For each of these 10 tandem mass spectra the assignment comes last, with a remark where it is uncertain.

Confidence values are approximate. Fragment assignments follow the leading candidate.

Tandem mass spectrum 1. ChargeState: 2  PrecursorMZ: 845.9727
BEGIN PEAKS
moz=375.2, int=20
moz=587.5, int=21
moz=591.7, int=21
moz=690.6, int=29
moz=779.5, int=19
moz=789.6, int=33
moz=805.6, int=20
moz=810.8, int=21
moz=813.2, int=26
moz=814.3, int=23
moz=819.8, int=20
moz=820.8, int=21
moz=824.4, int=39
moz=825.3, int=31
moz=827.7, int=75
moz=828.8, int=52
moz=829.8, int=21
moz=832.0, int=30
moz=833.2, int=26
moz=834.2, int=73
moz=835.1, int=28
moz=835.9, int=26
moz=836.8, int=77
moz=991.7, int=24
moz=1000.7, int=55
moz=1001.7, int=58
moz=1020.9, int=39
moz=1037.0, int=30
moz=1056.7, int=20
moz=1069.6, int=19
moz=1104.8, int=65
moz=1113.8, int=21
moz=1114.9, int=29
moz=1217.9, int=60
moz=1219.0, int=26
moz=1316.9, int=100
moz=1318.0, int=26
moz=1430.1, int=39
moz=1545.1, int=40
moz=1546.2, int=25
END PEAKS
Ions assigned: y5 (587.5) | b8 (991.7) | b9 +L (1104.8) | b10 +L (1217.9) | b11 +V (1316.9) | b12 +L (1430.1) | b13 +D (1545.1) | precursor-18(2+) (836.8) | b10+i (1219.0) | b11+i (1318.0) | b13+i (1546.2)
Best candidate: TRNELTEFLLVLDK [very likely]
Modified residues: none | Calculated monoisotopic mass: 1689.9301 Da | Measured neutral mass: 1689.931 Da

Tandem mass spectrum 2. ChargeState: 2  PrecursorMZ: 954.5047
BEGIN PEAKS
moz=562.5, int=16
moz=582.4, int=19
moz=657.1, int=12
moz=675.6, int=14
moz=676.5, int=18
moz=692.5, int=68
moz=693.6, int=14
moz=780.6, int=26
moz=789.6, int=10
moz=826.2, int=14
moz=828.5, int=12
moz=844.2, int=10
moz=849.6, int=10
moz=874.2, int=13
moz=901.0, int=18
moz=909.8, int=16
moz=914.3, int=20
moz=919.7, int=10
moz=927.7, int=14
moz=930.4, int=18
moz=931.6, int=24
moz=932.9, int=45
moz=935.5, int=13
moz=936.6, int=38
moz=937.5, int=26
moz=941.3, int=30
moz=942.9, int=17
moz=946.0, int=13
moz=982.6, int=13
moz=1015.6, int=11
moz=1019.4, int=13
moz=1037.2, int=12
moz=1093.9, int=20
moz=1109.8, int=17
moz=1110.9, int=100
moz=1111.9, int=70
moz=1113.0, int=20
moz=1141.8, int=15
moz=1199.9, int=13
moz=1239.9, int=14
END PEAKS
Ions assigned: y11 (1110.9) | y12 +E (1239.9) | y16(2+) (849.6) | b5 (582.4) | b7-18 (780.6) | precursor-18(2+) (946.0) | y11+i (1111.9)
Best candidate: [-17.0265]-QVLEESEPIDGLQVALGK [very likely]
Modified residues: cyclisation to pyroglutamate on the N-terminus | Calculated monoisotopic mass: 1906.9888 Da | Measured neutral mass: 1906.995 Da

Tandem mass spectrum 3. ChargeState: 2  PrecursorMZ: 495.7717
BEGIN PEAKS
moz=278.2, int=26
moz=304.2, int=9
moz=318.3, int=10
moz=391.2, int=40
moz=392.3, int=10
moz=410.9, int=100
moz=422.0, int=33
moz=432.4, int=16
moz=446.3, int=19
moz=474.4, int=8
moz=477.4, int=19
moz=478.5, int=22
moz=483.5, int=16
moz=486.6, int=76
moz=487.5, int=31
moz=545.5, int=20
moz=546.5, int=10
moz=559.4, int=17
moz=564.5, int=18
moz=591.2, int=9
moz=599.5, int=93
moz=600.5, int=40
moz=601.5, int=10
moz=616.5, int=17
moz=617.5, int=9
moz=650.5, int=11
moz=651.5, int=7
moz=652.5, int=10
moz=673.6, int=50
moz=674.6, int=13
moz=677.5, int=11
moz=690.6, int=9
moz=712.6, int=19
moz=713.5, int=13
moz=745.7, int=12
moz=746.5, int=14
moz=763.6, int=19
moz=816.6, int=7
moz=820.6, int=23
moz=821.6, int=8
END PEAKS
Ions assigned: y2 +ER (304.2) | y3 +Q (432.4) | y4 +L (545.5) | y5 +A (616.5) | y6 +G (673.6) | y7 +F (820.6) | y7(2+) (410.9) | b3 +GLF (318.3) | b5 +GA (446.3) | b6 +L (559.4) | b8 +QE (816.6) | precursor-18(2+) (486.6) | y6+i (674.6) | y7+i (821.6)
Best candidate: GLFGALQER [near certain]
Modified residues: none | Calculated monoisotopic mass: 989.5294 Da | Measured neutral mass: 989.529 Da

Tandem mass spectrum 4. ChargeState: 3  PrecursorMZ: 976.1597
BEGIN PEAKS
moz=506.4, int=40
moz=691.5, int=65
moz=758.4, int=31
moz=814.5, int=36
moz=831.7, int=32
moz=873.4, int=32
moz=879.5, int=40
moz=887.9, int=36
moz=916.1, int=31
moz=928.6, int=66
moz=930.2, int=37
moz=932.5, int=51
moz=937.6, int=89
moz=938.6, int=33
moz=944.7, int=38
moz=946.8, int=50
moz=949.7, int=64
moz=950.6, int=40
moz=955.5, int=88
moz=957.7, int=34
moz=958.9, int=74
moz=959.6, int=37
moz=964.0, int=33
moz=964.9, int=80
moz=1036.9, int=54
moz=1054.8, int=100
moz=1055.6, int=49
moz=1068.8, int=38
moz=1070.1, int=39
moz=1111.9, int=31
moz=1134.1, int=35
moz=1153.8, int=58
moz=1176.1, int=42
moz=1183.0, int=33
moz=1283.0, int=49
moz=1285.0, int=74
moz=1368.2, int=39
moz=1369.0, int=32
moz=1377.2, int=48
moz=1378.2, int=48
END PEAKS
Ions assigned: y4 (506.4) | y6 +NA (691.5) | y9 +DM[+15.9949]T (1054.8) | y10 +V (1153.8) | y16(2+) (930.2) | b10 (1068.8) | b16(2+) (887.9) | b23(2+) (1285.0) | b25(2+) +AL (1377.2) | b12 or y11 (1283.0) | y9+i (1055.6)
Best candidate: LKDAQNTLALLTTFNEVDM[+15.9949]TNAM[+15.9949]ALR [very likely]
Modified residues: oxidation on M19 and oxidation on M23 | Calculated monoisotopic mass: 2925.4576 Da | Measured neutral mass: 2925.457 Da

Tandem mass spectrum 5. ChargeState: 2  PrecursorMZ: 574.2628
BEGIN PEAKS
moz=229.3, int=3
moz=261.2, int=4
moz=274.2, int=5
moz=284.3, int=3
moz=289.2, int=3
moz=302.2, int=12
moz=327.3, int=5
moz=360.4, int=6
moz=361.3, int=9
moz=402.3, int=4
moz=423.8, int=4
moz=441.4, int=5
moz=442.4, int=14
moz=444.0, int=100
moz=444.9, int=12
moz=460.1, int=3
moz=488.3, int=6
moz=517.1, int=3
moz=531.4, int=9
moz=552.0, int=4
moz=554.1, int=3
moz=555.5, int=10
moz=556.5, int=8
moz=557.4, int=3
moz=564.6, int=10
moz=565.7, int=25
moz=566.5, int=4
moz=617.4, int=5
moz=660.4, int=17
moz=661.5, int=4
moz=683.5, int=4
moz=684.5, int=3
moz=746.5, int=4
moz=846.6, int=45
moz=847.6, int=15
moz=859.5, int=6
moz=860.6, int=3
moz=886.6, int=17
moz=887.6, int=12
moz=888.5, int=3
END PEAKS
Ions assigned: y2 +NR (289.2) | y3 +L (402.3) | y4 +E (531.4) | y5 +E (660.4) | y6 +W (846.6) | y6(2+) (423.8) | b2 +DW (302.2) | b3 +W (488.3) | b4 +E (617.4) | b6 +EL (859.5) | b2-18 (284.3) | a2 (274.2) | precursor-18(2+) (565.7) | y5+i (661.5) | y6+i (847.6) | b6+i (860.6)
Best candidate: DWWEELNR [near certain]
Modified residues: none | Calculated monoisotopic mass: 1146.5094 Da | Measured neutral mass: 1146.511 Da

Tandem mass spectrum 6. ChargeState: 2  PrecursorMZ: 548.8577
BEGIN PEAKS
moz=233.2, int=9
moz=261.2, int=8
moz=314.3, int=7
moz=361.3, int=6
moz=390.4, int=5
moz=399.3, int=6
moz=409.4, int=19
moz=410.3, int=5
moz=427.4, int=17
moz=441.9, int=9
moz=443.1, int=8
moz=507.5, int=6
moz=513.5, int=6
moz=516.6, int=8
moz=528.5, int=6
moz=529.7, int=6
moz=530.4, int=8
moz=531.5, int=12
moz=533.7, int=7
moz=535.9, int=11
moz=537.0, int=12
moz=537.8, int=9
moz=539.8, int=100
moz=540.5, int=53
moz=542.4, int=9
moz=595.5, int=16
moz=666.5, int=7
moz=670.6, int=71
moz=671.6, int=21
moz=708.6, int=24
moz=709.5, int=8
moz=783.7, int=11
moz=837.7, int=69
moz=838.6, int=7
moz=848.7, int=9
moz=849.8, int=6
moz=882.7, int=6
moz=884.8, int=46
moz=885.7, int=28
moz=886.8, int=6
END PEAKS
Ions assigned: y3 +SVR (361.3) | y6 +PLV (670.6) | y7 +L (783.7) | y8 +T (884.8) | b3 +VLT (314.3) | b4 +L (427.4) | b4-18 (409.4) | precursor-18(2+) (539.8) | b4-18+i (410.3) | y6+i (671.6) | y8+i (885.7)
Best candidate: VLTLPLVSVR [very likely]
Modified residues: none | Calculated monoisotopic mass: 1095.7016 Da | Measured neutral mass: 1095.701 Da

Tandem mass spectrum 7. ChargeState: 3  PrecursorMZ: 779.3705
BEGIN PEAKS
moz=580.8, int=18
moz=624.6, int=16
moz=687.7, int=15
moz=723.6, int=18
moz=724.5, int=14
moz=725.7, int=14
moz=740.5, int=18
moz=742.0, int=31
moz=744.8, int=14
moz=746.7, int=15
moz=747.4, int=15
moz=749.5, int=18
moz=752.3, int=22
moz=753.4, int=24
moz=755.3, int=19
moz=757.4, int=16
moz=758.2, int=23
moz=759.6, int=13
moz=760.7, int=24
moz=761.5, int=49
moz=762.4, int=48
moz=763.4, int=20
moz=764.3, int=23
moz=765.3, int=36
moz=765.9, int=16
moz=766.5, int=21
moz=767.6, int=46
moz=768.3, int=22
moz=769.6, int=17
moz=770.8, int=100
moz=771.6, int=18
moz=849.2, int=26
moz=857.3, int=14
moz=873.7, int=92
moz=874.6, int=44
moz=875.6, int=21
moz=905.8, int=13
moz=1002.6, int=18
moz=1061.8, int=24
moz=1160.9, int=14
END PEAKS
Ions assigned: y9 (1002.6) | y15(2+) (752.3) | b12(2+) (580.8) | b13(2+) +S (624.6) | y14(2+) or b15-18(2+) (723.6)
Best candidate: FEEVSAGNGAVVSSEPASVNEEK [very likely]
Modified residues: none | Calculated monoisotopic mass: 2335.0816 Da | Measured neutral mass: 2335.090 Da

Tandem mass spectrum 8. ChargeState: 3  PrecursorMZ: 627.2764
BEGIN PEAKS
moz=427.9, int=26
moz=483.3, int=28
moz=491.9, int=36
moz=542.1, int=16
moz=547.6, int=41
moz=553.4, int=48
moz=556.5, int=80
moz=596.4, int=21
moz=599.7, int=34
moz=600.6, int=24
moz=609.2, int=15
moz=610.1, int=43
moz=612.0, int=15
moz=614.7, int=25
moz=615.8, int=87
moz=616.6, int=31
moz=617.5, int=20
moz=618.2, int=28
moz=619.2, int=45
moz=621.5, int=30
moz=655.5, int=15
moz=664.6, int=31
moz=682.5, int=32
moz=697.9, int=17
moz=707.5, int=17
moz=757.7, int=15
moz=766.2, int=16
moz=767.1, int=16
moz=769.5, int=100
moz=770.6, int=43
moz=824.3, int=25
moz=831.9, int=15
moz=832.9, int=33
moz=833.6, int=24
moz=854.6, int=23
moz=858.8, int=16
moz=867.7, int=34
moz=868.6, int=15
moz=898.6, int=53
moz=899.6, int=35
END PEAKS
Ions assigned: y5 (553.4) | y6 +E (682.5) | y7 +S (769.5) | y8 +E (898.6) | y14(2+) (832.9) | b5 (596.4) | b7 +EE (854.6) | b7(2+) (427.9) | b8(2+) +Q (491.9) | b9(2+) +E (556.5) | b10(2+) +S (599.7) | b11(2+) +E (664.6) | b14(2+) +GFM (831.9) | b15(2+) +A (867.7) | b11-18(2+) (655.5) | precursor-18(3+) (621.5) | y7+i (770.6) | y8+i (899.6)
Best candidate: SKDHQEEQESEGFMAK [near certain]
Modified residues: none | Calculated monoisotopic mass: 1878.8054 Da | Measured neutral mass: 1878.807 Da

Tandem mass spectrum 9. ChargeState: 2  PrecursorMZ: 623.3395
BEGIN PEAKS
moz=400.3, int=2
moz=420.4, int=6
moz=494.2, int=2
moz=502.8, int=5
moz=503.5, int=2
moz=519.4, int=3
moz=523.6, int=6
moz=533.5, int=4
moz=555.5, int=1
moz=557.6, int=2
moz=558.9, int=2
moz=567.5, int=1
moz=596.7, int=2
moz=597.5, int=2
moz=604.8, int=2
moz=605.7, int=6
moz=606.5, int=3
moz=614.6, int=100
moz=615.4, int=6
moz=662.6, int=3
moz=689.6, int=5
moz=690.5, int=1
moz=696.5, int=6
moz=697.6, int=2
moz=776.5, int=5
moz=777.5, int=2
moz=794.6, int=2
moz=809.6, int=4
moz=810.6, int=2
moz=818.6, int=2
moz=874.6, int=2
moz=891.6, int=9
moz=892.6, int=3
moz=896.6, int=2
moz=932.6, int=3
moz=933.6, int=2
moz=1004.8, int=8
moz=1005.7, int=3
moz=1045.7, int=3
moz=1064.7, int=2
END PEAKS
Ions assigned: y4 (420.4) | y5 +I (533.5) | y6 +E (662.6) | y7 +N (776.5) | y8 +D (891.6) | y9 +L (1004.8) | b6-17 (696.5) | b7-17 (809.6) | precursor-18(2+) (614.6) | b6-17+i (697.6) | y7+i (777.5) | b7-17+i (810.6) | y8+i (892.6) | y9+i (1005.7)
Best candidate: QLLDNEISSVK [near certain]
Modified residues: none | Calculated monoisotopic mass: 1244.6612 Da | Measured neutral mass: 1244.664 Da

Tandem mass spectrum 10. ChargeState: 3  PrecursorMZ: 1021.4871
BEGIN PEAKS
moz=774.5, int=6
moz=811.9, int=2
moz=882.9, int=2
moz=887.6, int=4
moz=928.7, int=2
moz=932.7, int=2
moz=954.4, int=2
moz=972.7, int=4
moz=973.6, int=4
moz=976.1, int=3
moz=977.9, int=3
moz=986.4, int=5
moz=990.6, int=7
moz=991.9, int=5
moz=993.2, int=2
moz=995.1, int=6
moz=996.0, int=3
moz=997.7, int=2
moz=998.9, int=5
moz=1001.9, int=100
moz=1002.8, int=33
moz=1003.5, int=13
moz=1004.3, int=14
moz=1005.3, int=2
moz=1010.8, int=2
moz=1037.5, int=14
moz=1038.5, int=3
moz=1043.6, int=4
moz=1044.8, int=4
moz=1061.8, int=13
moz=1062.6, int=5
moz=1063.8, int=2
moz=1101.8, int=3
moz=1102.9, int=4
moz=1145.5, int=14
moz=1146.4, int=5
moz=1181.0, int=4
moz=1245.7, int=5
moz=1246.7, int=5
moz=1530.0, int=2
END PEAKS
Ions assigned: y17(2+) (811.9) | y21(2+) (1001.9) | y22(2+) +A (1037.5) | y23(2+) +E (1101.8) | y24(2+) +S (1145.5) | y25(2+) +A (1181.0) | b7 (774.5) | b9 +SE (990.6) | b10 +A (1061.8) | b10-18 (1043.6) | b10+i (1062.6)
Best candidate: EVEDTEASEAPPADPASAAIEGGEAPAPQKK [toss-up]
Measured neutral mass: 3061.439 Da

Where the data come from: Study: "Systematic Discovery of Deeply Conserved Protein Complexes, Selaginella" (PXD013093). The sample analysed here came from Selaginella moellendorffii. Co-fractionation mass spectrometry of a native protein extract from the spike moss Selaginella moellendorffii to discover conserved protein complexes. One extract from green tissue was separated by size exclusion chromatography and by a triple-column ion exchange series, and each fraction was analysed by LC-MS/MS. Protease used: trypsin. These spectra were measured on Orbitrap Fusion Lumos. Fragments were measured at unit resolution, so match them within 0.5 m/z.